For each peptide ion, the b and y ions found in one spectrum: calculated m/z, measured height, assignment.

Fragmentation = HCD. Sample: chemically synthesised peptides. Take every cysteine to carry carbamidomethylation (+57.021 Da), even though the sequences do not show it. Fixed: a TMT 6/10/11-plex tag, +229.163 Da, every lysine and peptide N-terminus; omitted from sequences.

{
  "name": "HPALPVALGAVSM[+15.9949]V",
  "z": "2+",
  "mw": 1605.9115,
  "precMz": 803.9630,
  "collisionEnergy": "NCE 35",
  "mass": [265.122, 352.154, 367.229, 451.222, 458.284, 464.282, 514.826, 535.319, 543.337, 578.856, 648.403, 844.524, 915.561, 1028.645, 1085.667, 1156.704, 1255.772],
  "y": [24, 30, 58, 5, 100, 4, 23, 24, 73, 9, 99, 16, 25, 10, 8, 17, 7],
  "label": ["y2", "y3", "b1", "y4", "b7^2+", "b2", "b8^2+", "b3", "b9^2+", "b10^2+", "b4", "b6", "b7", "b8", "b9", "b10", "b11"]
}

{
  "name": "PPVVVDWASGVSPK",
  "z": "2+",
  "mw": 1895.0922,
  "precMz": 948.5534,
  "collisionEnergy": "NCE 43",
  "mass": [327.223, 376.276, 424.276, 473.328, 523.344, 560.361, 622.413, 659.429, 716.450, 721.481, 803.482, 836.508, 874.520, 1022.587, 1060.599, 1093.624, 1175.626, 1180.656, 1237.678, 1274.694],
  "y": [10, 52, 5, 100, 51, 31, 41, 4, 7, 10, 8, 45, 4, 5, 5, 3, 1, 2, 3, 1],
  "label": ["b1", "y1", "b2", "y2", "b3", "y3", "b4", "y4", "y5", "b5", "y6", "b6", "y7", "b7", "y8", "b8", "y9", "b9", "b10", "y10"]
}

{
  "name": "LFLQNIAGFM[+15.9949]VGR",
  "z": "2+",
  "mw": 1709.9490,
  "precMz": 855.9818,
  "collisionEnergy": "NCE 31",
  "mass": [175.119, 232.140, 331.209, 343.254, 478.244, 490.323, 603.407, 682.334, 731.465, 753.371, 845.508, 866.455, 958.592, 980.498, 1029.629, 1086.651, 1108.557, 1221.641, 1233.719, 1368.709],
  "y": [23, 10, 8, 100, 5, 70, 42, 9, 31, 17, 35, 7, 27, 10, 21, 11, 9, 8, 8, 9],
  "label": ["y1", "y2", "y3", "b1", "y4", "b2", "b3", "y6", "b4", "y7", "b5", "y8", "b6", "y9", "b7", "b8", "y10", "y11", "b9", "y12"]
}

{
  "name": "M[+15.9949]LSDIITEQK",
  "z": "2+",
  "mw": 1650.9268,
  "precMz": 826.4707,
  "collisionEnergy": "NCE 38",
  "mass": [376.276, 377.206, 490.290, 504.334, 577.322, 633.377, 692.349, 734.425, 805.433, 847.509, 918.517, 960.593, 1019.564, 1075.620, 1148.607, 1162.652, 1275.736],
  "y": [90, 48, 13, 93, 7, 50, 33, 100, 20, 58, 11, 60, 3, 22, 5, 28, 18],
  "label": ["y1", "b1", "b2", "y2", "b3", "y3", "b4", "y4", "b5", "y5", "b6", "y6", "b7", "y7", "b8", "y8", "y9"]
}

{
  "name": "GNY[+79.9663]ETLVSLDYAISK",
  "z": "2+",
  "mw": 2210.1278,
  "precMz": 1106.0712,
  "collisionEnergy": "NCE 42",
  "mass": [287.192, 376.276, 401.235, 463.308, 576.392, 644.264, 647.429, 773.307, 810.492, 874.355, 925.519, 987.439, 1086.507, 1125.635, 1401.650],
  "y": [48, 100, 62, 100, 34, 29, 24, 46, 33, 43, 9, 34, 22, 18, 12],
  "label": ["b1", "y1", "b2", "y2", "y3", "b3", "y4", "b4", "y5", "b5", "y6", "b6", "b7", "y8", "b10"]
}

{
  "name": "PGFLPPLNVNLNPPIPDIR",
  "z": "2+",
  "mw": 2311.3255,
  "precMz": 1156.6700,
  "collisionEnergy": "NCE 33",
  "mass": [175.119, 288.203, 384.244, 500.283, 531.313, 644.397, 710.420, 741.450, 807.472, 834.975, 921.515, 951.586, 1034.599, 1065.629, 1148.642, 1164.698, 1247.711, 1278.741, 1361.754, 1391.825, 1505.868, 1571.890, 1668.943, 1782.027],
  "y": [7, 51, 9, 11, 65, 100, 2, 5, 26, 17, 4, 2, 2, 3, 10, 2, 1, 2, 2, 2, 7, 3, 23, 2],
  "label": ["y1", "y2", "b2", "y4", "b3", "b4", "y6", "b5", "y7", "y15^2+", "y8", "b7", "y9", "b8", "y10", "b9", "y11", "b10", "y12", "b11", "b12", "y14", "y15", "y16"]
}

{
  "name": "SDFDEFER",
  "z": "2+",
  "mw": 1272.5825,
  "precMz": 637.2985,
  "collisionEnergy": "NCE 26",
  "mass": [175.119, 317.202, 432.229, 451.230, 579.298, 580.273, 694.325, 823.367, 842.368, 957.395, 970.436, 1099.478],
  "y": [42, 3, 45, 29, 2, 93, 100, 46, 34, 5, 18, 38],
  "label": ["y1", "b1", "b2", "y3", "b3", "y4", "b4", "b5", "y6", "y7", "b6", "b7"]
}

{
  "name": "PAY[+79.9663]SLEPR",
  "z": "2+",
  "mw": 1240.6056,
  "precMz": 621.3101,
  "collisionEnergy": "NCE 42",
  "mass": [175.119, 272.172, 398.260, 401.214, 514.298, 601.330, 641.290, 728.322, 841.406, 915.397, 970.448],
  "y": [29, 100, 9, 2, 1, 2, 6, 9, 5, 1, 6],
  "label": ["y1", "y2", "b2", "y3", "y4", "y5", "b3", "b4", "b5", "y7", "b6"]
}

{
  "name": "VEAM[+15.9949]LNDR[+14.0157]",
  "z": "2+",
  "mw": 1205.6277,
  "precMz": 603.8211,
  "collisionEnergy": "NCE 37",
  "mass": [189.135, 304.162, 329.239, 418.204, 458.281, 529.318, 531.289, 676.354, 749.361, 789.438, 878.404, 903.481, 1018.508],
  "y": [100, 16, 24, 3, 23, 23, 8, 7, 2, 2, 2, 2, 4],
  "label": ["y1", "y2", "b1", "y3", "b2", "b3", "y4", "b4", "y6", "b5", "y7", "b6", "b7"]
}

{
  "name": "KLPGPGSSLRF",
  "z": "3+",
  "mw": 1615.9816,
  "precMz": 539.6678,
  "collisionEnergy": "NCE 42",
  "mass": [166.086, 294.218, 322.187, 350.760, 382.208, 399.286, 427.797, 435.271, 459.246, 504.834, 522.303, 548.350, 587.428, 591.866, 609.336, 648.408, 666.357, 700.512, 763.410, 820.431, 854.586, 917.484, 1030.568],
  "y": [12, 100, 5, 45, 5, 5, 42, 3, 1, 19, 4, 23, 30, 19, 4, 6, 10, 9, 12, 13, 2, 32, 7],
  "label": ["y1", "b1^2+", "y2", "b2^2+", "y7^2+", "b3^2+", "b4^2+", "y3", "y9^2+", "b6^2+", "y4", "b7^2+", "b1", "b8^2+", "y5", "b9^2+", "y6", "b2", "y7", "y8", "b4", "y9", "y10"]
}

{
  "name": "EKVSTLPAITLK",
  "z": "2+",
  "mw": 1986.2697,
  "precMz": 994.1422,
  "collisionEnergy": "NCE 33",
  "mass": [359.213, 376.276, 489.360, 558.855, 590.407, 642.900, 699.442, 703.492, 716.471, 749.966, 774.529, 815.039, 815.539, 871.581, 902.571, 984.665, 1003.619, 1085.713, 1116.703, 1172.745, 1271.814, 1284.793, 1397.877, 1498.925, 1612.009],
  "y": [13, 90, 38, 17, 63, 21, 21, 18, 33, 22, 5, 44, 61, 100, 19, 24, 33, 8, 79, 30, 13, 13, 25, 10, 8],
  "label": ["b1", "y1", "y2", "b6^2+", "y3", "b8^2+", "b9^2+", "y4", "b2", "b10^2+", "y5", "y11^2+", "b3", "y6", "b4", "y7", "b5", "y8", "b6", "y9", "y10", "b8", "b9", "b10", "b11"]
}

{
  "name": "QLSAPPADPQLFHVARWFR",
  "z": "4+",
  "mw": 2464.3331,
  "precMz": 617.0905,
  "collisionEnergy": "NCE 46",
  "mass": [120.081, 175.119, 322.187, 358.229, 417.740, 471.313, 486.270, 508.267, 558.345, 559.804, 616.346, 629.382, 664.368, 680.375, 703.378, 728.902, 735.405, 816.441, 834.473, 954.505, 971.532, 1118.601],
  "y": [14, 39, 7, 94, 2, 55, 12, 9, 100, 7, 7, 57, 3, 5, 2, 58, 2, 3, 2, 11, 2, 3],
  "label": ["imm F", "y1", "y2", "b1", "y6^2+", "b2", "y7^2+", "y3", "b3", "y8^2+", "y9^2+", "b4", "y4", "y10^2+", "y18^3+", "y11^2+", "y5", "b13^2+", "y6", "y16^2+", "y7", "y8"]
}

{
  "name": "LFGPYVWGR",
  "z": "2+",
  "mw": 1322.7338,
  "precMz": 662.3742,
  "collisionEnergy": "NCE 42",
  "mass": [175.119, 232.140, 259.148, 343.254, 418.220, 490.323, 517.288, 547.344, 644.397, 680.352, 777.404, 807.460, 834.426, 906.529, 981.494, 1092.608],
  "y": [70, 21, 2, 91, 27, 43, 13, 96, 8, 6, 22, 100, 49, 36, 73, 3],
  "label": ["y1", "y2", "y4^2+", "b1", "y3", "b2", "y4", "b3", "b4", "y5", "y6", "b5", "y7", "b6", "y8", "b7"]
}